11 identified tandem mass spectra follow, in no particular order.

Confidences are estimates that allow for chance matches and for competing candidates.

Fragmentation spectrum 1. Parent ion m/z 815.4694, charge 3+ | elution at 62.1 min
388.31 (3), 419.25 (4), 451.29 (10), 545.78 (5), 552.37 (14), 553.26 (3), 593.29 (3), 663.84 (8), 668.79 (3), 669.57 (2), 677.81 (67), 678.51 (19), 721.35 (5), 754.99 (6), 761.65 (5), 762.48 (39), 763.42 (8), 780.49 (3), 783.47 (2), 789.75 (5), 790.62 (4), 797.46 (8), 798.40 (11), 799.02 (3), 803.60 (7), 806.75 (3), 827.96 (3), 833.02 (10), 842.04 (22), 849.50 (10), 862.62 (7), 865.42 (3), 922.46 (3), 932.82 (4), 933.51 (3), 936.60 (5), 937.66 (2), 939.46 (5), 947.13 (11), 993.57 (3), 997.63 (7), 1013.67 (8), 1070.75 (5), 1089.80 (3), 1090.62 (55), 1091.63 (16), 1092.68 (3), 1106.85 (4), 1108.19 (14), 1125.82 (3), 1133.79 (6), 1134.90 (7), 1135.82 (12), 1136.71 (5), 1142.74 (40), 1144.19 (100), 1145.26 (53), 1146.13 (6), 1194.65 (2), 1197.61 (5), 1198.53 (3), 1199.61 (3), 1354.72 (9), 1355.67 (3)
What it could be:
1. (tmtpro)-NSSQSGGK(tmtpro)PGSSPITK(tmtpro) | 99%
Modifications: a TMTpro tag on the N-terminus, a TMTpro tag on K8 and a TMTpro tag on K16
Intensity explained: 49%
Bonds covered: 12 of 15
Taxon: Homo sapiens
Observed mass: 2443.386 Da
Assignments:
ion	m/z
y1	451.29
y2	552.37
y4	762.48
y5	849.50
y6	936.60
y7	993.57
y8	1090.62
y8++	545.78
y12++	862.62
y15++	1013.67
b1	419.25
b3	593.29
b4	721.35
b6	865.42
b7	922.46
b8	1354.72
b8++	677.81
b10++	754.99
b11++	798.40
b12++	842.04
b14++	947.13
b15++	997.63
b12-H2O++	833.02
y2 M+1	553.26
y4 M+1	763.42
y6 M+1	937.66
y8 M+1	1091.63
b8 M+1	1355.67

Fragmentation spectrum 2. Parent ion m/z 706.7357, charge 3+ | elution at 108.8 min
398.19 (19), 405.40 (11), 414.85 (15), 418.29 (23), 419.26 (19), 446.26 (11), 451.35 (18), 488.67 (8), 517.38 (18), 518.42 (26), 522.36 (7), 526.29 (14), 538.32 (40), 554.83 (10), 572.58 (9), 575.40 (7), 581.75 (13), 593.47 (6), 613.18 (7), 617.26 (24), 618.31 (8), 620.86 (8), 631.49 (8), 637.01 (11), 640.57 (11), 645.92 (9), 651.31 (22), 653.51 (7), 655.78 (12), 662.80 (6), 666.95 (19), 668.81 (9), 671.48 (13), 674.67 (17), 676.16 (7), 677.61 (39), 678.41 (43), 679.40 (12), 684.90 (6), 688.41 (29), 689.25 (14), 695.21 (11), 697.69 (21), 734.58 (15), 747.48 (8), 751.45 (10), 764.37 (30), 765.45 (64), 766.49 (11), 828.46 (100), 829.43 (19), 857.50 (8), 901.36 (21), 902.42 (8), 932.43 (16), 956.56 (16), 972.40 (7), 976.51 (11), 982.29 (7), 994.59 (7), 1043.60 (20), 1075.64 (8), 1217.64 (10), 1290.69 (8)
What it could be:
1. (tmtpro)-M(ox)LLSPGGVSQPLTASLAR | 99%
Modifications: a TMTpro tag on the N-terminus and oxidation on M1
Intensity explained: 47%
Bonds covered: 9 of 17
Taxon: Homo sapiens
Observed mass: 2117.185 Da
Assignments:
ion	m/z
y4	446.26
y5	517.38
y8	828.46
y8++	414.85
y9	956.56
y10	1043.60
y10++	522.36
y14++	677.61
b3	678.41
b4	765.45
b7	976.51
b8	1075.64
b8++	538.32
b9++	581.75
b10	1290.69
b10++	645.92
b17++	972.40
b4-H2O	747.48
b10-H2O++	637.01
b3 M+1	679.40
b4 M+1	766.49
y8 M+1	829.43

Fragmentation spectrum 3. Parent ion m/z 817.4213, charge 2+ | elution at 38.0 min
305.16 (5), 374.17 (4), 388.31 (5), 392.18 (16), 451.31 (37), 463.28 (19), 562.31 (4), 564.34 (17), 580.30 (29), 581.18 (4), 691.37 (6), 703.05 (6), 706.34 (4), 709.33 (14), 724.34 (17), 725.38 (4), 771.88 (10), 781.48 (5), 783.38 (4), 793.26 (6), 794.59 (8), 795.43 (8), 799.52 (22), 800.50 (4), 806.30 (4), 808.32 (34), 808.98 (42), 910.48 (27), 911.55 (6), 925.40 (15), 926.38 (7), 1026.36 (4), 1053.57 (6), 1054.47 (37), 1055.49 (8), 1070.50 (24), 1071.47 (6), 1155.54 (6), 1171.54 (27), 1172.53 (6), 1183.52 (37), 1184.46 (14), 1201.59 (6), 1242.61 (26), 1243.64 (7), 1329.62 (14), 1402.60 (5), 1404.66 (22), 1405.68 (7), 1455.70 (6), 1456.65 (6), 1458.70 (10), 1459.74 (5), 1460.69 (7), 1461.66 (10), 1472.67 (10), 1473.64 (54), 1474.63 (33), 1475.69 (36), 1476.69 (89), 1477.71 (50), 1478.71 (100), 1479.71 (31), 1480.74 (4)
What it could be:
1. (tmtpro)-SATC(cam)SNEEK(tmtpro) | 99%
Modifications: a TMTpro tag on the N-terminus, carbamidomethylation on C4 and a TMTpro tag on K9
Intensity explained: 43%
Bonds covered: 7 of 8
Taxon: Homo sapiens
Observed mass: 1632.828 Da
Assignments:
ion	m/z
y1	451.31
y2	580.30
y3	709.33
y5	910.48
y6	1070.50
y7	1171.54
y8	1242.61
b1	392.18
b2	463.28
b3	564.34
b4	724.34
b6	925.40
b7	1054.47
b8	1183.52
y2-H2O	562.31
y3-H2O	691.37
y6-NH3	1053.57
b4-H2O	706.34
b5-H2O	793.26
a5	783.38
a8	1155.54
parent-H2O++	808.32
y2 M+1	581.18
b4 M+1	725.38
y5 M+1	911.55
b6 M+1	926.38
b7 M+1	1055.49
y6 M+1	1071.47
y7 M+1	1172.53
b8 M+1	1184.46
y8 M+1	1243.64

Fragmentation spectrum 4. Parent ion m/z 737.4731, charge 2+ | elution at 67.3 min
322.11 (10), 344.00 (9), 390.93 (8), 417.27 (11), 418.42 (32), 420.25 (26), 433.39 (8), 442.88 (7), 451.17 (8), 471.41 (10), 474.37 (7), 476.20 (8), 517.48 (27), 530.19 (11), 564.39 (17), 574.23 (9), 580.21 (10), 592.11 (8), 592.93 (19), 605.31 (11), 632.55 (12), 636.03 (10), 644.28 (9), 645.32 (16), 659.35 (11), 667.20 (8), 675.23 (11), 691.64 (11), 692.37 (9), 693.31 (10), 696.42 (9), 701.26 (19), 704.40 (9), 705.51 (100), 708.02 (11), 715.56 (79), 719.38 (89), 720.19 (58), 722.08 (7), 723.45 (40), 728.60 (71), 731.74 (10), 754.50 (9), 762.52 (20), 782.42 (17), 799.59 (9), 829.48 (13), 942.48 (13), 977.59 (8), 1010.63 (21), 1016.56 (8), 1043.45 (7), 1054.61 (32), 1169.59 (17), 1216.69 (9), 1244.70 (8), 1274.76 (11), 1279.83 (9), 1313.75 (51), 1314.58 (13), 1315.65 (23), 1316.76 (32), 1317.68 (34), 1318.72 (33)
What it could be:
1. (tmtpro)-QVLHQLK(tmtpro) | 90%
Modifications: a TMTpro tag on the N-terminus and a TMTpro tag on K7
Intensity explained: 13%
Bonds covered: 5 of 6
Taxon: Homo sapiens
Observed mass: 1472.932 Da
Assignments:
ion	m/z
y1	451.17
y2	564.39
y3	692.37
y4	829.48
y5	942.48
b3	645.32
b4	782.42
parent-H2O++	728.60

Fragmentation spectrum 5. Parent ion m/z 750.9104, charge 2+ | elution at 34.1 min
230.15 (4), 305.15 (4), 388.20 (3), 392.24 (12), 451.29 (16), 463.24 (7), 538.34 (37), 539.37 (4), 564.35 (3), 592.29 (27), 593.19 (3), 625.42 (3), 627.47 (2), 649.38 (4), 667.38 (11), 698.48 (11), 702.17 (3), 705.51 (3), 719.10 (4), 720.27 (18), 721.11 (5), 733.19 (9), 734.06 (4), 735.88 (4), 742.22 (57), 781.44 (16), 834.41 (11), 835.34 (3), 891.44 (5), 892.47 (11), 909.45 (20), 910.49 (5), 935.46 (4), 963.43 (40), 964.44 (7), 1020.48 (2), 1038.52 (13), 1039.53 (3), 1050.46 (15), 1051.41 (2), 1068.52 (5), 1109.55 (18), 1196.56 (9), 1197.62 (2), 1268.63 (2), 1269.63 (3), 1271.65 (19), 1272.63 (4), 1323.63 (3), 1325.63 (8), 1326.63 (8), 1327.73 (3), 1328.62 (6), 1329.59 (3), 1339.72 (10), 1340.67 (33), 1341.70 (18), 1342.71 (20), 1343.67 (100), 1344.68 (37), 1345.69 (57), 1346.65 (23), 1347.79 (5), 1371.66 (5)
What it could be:
1. (tmtpro)-SAEQNESK(tmtpro) | 99%
Modifications: a TMTpro tag on the N-terminus and a TMTpro tag on K8
Intensity explained: 46%
Bonds covered: 7 of 7
Taxon: Homo sapiens
Observed mass: 1499.806 Da
Assignments:
ion	m/z
y1	451.29
y2	538.34
y3	667.38
y4	781.44
y5	909.45
y6	1038.52
y7	1109.55
b1	392.24
b2	463.24
b3	592.29
b4	720.27
b5	834.41
b6	963.43
b7	1050.46
y3-H2O	649.38
y5-H2O	891.44
y5-NH3	892.47
y6-H2O	1020.48
a3	564.35
a6	935.46
parent-H2O++	742.22
y2 M+1	539.37
b3 M+1	593.19
b4 M+1	721.11
b5 M+1	835.34
y5 M+1	910.49
b6 M+1	964.44
y6 M+1	1039.53
b7 M+1	1051.41

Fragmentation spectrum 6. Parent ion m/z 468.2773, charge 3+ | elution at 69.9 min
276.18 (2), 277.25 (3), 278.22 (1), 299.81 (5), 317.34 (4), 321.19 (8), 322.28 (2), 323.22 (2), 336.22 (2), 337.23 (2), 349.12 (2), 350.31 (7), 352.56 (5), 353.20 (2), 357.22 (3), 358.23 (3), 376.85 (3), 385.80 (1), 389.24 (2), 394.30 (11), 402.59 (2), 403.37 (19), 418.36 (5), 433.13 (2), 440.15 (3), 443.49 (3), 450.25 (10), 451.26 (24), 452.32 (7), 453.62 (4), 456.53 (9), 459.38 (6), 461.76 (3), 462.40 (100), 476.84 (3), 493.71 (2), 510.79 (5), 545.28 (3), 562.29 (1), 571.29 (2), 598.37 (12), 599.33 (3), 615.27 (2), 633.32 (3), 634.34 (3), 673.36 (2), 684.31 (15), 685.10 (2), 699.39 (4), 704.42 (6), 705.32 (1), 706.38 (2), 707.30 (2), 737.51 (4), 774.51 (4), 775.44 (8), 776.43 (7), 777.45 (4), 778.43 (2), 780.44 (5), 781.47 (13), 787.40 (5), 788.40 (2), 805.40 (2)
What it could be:
1. (tmtpro)-EQAATFK(tmtpro) | 95%
Modifications: a TMTpro tag on the N-terminus and a TMTpro tag on K7
Intensity explained: 48%
Bonds covered: 4 of 6
Taxon: Homo sapiens
Observed mass: 1401.810 Da
Assignments:
ion	m/z
y1	451.26
y2	598.37
y3	699.39
b3	633.32
b4	704.42
b5	805.40
b5++	403.37
b5-H2O++	394.30
parent-H2O+++	462.40
y1 M+1	452.32
y2 M+1	599.33
b4 M+1	705.32

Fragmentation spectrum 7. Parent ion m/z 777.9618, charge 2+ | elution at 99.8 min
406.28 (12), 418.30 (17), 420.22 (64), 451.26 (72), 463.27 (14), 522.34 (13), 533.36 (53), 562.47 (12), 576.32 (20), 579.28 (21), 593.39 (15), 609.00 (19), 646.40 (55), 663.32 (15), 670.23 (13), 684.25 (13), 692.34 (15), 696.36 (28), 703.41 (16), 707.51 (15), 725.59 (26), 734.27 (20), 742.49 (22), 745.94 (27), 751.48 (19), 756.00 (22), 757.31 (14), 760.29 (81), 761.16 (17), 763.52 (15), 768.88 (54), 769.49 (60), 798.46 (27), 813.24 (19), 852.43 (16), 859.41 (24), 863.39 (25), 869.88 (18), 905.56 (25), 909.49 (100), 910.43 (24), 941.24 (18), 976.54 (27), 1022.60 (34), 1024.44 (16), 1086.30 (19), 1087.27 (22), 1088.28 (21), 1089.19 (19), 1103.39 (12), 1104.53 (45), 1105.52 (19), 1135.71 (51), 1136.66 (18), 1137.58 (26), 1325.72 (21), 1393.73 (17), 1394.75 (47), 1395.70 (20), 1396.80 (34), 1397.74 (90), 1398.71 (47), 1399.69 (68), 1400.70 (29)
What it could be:
1. (tmtpro)-DLIGC(cam)LQK(tmtpro) | 99%
Modifications: a TMTpro tag on the N-terminus, carbamidomethylation on C5 and a TMTpro tag on K8
Intensity explained: 38%
Bonds covered: 7 of 7
Taxon: Homo sapiens
Observed mass: 1553.909 Da
Assignments:
ion	m/z
y1	451.26
y2	579.28
y3	692.34
y4	852.43
y5	909.49
y6	1022.60
y7	1135.71
b1	420.22
b2	533.36
b3	646.40
b4	703.41
b5	863.39
b6	976.54
b7	1104.53
parent-H2O++	768.88
y5 M+1	910.43
b7 M+1	1105.52
y7 M+1	1136.66

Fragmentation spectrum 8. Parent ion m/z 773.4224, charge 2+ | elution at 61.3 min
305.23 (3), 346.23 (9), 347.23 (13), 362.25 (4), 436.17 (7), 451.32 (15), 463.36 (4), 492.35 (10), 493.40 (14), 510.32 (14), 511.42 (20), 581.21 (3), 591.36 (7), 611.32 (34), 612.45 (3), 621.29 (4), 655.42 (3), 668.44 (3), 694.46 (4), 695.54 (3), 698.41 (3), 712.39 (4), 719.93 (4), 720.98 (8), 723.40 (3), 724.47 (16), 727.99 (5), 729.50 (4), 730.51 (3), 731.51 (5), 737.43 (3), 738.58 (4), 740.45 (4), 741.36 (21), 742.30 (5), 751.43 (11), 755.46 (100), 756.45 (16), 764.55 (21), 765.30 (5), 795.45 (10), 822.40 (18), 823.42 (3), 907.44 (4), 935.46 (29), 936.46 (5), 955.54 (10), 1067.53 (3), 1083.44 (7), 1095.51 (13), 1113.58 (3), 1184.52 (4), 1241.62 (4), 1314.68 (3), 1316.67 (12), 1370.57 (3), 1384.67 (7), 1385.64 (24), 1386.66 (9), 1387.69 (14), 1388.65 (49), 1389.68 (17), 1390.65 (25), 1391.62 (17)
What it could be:
1. (tmtpro)-GTQC(cam)AIC(cam)K(tmtpro) | 99%
Modifications: a TMTpro tag on the N-terminus, carbamidomethylation on C4, carbamidomethylation on C7 and a TMTpro tag on K8
Intensity explained: 30%
Bonds covered: 7 of 7
Taxon: Homo sapiens
Observed mass: 1544.830 Da
Assignments:
ion	m/z
y1	451.32
y2	611.32
y3	724.47
y4	795.45
y5	955.54
y7	1184.52
b1	362.25
b2	463.36
b3	591.36
b4	751.43
b5	822.40
b6	935.46
b7	1095.51
a4	723.40
a7	1067.53
parent-H2O++	764.55
y2 M+1	612.45
b5 M+1	823.42
b6 M+1	936.46

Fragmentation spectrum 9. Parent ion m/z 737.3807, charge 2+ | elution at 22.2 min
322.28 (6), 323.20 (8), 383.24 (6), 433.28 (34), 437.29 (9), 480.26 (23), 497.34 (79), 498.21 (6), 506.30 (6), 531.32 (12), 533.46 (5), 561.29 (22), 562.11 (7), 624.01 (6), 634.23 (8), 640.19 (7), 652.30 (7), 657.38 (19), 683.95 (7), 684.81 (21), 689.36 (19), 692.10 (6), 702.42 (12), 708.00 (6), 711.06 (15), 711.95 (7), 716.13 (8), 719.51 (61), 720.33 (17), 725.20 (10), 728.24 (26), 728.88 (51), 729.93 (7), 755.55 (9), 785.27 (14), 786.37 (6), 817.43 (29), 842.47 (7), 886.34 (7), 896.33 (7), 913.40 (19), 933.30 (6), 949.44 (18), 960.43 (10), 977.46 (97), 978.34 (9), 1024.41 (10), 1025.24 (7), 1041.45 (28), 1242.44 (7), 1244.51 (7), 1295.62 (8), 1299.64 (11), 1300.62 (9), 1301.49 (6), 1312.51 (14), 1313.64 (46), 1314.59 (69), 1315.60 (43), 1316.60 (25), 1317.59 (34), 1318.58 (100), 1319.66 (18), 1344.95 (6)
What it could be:
1. (tmtpro)-QQQQC(cam)PPQR | 99%
Modifications: a TMTpro tag on the N-terminus and carbamidomethylation on C5
Intensity explained: 43%
Bonds covered: 6 of 8
Taxon: Homo sapiens
Observed mass: 1472.747 Da
Assignments:
ion	m/z
y4	497.34
y5	657.38
y6	785.27
y7	913.40
y8	1041.45
b1	433.28
b2	561.29
b3	689.36
b4	817.43
b5	977.46
b8	1299.64
y3-NH3	383.24
y4-NH3	480.26
y5-NH3	640.19
y7-NH3	896.33
y8-NH3	1024.41
b5-NH3	960.43
a2	533.46
a5	949.44
parent-H2O++	728.24
y4 M+1	498.21
b2 M+1	562.11
y6 M+1	786.37
b5 M+1	978.34
y8-NH3 M+1	1025.24
b8 M+1	1300.62

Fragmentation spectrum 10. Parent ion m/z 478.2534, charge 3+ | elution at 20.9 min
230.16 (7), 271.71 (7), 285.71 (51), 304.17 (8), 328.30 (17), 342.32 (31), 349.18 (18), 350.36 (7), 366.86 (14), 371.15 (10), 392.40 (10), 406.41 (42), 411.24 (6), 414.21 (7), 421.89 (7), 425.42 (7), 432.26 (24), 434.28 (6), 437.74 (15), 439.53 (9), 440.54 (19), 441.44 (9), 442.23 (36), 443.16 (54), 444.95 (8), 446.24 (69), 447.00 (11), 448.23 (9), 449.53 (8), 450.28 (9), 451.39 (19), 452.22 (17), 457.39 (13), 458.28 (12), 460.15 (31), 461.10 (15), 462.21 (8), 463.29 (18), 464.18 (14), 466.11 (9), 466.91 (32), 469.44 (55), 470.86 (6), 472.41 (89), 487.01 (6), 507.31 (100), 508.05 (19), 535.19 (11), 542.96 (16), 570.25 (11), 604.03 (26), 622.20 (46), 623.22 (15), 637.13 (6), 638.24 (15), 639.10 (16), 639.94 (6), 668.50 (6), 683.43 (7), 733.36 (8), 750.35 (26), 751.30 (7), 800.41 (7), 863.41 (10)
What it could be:
1. (tmtpro)-HQLQSADSSR | 99%
Modifications: a TMTpro tag on the N-terminus
Intensity explained: 36%
Bonds covered: 6 of 9
Taxon: Homo sapiens
Observed mass: 1431.738 Da
Assignments:
ion	m/z
y3	349.18
y5	535.19
y6	622.20
y7	750.35
y8	863.41
y8++	432.26
b1	442.23
b2	570.25
b2++	285.71
b3	683.43
b3++	342.32
b4++	406.41
b7++	542.96
a1	414.21
parent-H2O+++	472.41
y6 M+1	623.22
y7 M+1	751.30

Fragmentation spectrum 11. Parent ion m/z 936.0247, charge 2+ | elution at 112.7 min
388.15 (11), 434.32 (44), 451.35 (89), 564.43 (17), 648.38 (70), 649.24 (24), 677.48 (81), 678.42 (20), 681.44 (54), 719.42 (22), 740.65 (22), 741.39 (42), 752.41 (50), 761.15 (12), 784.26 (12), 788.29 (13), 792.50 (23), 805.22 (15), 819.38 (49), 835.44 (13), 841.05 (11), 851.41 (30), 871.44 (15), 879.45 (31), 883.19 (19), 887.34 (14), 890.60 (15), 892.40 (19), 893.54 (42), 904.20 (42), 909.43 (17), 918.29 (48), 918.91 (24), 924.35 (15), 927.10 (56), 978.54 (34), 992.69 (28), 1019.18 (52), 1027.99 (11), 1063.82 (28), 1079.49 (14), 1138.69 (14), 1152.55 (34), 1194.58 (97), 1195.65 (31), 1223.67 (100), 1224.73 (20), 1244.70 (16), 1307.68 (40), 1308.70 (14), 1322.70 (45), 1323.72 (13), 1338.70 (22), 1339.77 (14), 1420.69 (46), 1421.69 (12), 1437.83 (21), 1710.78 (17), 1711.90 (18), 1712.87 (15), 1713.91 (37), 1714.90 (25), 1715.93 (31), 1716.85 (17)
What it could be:
1. (tmtpro)-EVDAC(cam)VTDLLK(tmtpro) | 99%
Modifications: a TMTpro tag on the N-terminus, carbamidomethylation on C5 and a TMTpro tag on K11
Intensity explained: 55%
Bonds covered: 10 of 10
Taxon: Homo sapiens
Observed mass: 1870.035 Da
Assignments:
ion	m/z
y1	451.35
y2	564.43
y3	677.48
y4	792.50
y5	893.54
y6	992.69
y7	1152.55
y8	1223.67
y9	1338.70
y10	1437.83
b1	434.32
b3	648.38
b4	719.42
b5	879.45
b6	978.54
b7	1079.49
b8	1194.58
b9	1307.68
b10	1420.69
a5	851.41
parent-H2O++	927.10
b3 M+1	649.24
y3 M+1	678.42
b8 M+1	1195.65
y8 M+1	1224.73
b9 M+1	1308.70
y9 M+1	1339.77
b10 M+1	1421.69

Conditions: Taxonomy: Homo sapiens. The sample: strain: HEK293; material: streptavidin pulldown of cell lysate; extract: biotinylated proteins (BASU proximity labelling, streptavidin enrichment); mixed conditions: ZIKV sfRNA-BoxB or control RNA motif, Zika virus or mock infection. The protein sample was treated with trypsin for digestion. Instrument = Q Exactive HF; fragmentation = CID. Fragment masses are of low resolution, good to about 0.5 m/z.